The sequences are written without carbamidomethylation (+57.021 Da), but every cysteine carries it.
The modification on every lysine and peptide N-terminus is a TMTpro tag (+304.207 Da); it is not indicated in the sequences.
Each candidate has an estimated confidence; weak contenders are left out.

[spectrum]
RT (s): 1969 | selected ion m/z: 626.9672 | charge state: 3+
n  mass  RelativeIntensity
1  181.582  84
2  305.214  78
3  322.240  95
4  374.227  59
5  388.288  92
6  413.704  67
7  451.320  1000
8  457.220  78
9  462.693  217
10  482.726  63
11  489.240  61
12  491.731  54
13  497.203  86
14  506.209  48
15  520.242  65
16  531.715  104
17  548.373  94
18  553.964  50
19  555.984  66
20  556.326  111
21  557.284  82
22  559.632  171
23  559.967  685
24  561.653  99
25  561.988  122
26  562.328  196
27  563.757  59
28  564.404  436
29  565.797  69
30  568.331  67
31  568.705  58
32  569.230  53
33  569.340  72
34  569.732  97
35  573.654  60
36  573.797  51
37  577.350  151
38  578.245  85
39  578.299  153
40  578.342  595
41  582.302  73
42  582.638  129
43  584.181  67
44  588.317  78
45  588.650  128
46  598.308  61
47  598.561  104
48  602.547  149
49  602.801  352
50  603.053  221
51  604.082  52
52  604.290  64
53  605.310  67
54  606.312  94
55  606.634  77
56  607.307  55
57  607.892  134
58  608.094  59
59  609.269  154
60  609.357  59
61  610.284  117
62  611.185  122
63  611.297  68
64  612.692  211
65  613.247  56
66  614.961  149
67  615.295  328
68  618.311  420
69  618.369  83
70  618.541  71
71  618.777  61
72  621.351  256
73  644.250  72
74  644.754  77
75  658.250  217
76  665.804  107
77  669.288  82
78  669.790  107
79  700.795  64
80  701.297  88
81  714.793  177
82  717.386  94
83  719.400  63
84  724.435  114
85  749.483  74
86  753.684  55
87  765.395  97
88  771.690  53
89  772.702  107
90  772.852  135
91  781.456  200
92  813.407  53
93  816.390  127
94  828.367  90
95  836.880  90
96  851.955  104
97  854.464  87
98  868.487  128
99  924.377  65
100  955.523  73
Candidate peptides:
  HES[Phospho]GESSGCIK (almost certain)
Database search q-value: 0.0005
Protein match: PHD finger protein 20-like protein 1 (Phf20l1, Q8CCJ9)
Location: 354-364
Organism: Mus musculus
Order taken from the database: H1-E5
What each peak is:
  305.214 whole tag
  413.704 b5-H3PO4 2+
  451.320 y1
  457.220 b6-H3PO4 2+
  462.693 b5 2+
  497.203 b6-H2O 2+
  506.209 b6 2+
  564.404 y2
  569.230 b8-H2O 2+
  609.269 b9-H3PO4 2+
  658.250 b9 2+
  665.804 b10-H3PO4 2+
  714.793 b10 2+
  724.435 y3
  781.456 y4
  868.487 y5
  924.377 b5
  955.523 y6

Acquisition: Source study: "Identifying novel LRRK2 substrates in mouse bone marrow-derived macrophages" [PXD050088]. Taxonomy: Mus musculus. The sample: material: bone marrow-derived macrophages. Proteolysis: trypsin. The mass spectrometer used was Orbitrap Eclipse, with CID as the fragmentation method.